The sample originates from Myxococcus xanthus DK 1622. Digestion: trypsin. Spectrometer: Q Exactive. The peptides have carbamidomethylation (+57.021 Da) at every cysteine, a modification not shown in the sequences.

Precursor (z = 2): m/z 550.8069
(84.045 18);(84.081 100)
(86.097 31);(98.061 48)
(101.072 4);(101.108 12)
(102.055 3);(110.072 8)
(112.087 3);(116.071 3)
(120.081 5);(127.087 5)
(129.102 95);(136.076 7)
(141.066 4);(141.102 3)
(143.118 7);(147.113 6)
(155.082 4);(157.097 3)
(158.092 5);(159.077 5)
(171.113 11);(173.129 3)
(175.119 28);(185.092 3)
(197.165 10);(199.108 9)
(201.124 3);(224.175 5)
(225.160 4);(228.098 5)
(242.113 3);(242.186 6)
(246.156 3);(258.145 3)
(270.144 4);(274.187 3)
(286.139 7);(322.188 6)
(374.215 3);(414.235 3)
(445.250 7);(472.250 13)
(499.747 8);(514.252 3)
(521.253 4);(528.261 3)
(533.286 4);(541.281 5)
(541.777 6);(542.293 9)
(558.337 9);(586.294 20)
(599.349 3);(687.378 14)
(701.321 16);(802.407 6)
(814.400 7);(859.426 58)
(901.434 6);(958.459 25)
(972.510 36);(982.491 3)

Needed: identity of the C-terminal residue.
Arginine, symbol R.

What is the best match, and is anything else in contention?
{"KLGDELAQAR": "99%"}

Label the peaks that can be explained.
175.119	y1 +R
246.156	y2 +A
374.215	y3 +Q
445.250	y4 +A
558.337	y5 +L
687.378	y6 +E
802.407	y7 +D
859.426	y8 +G
972.510	y9 +L
242.186	b2 +KL
414.235	b4 +GD
158.092	y1-NH3
224.175	b2-H2O
225.160	b2-NH3
101.108	a1
542.293	precursor-NH3(2+)
286.139	internal LGD
84.045	E-H2O immonium
84.081	K-NH3 immonium
86.097	L/I immonium
101.072	Q immonium
102.055	E immonium
112.087	R-NH3 immonium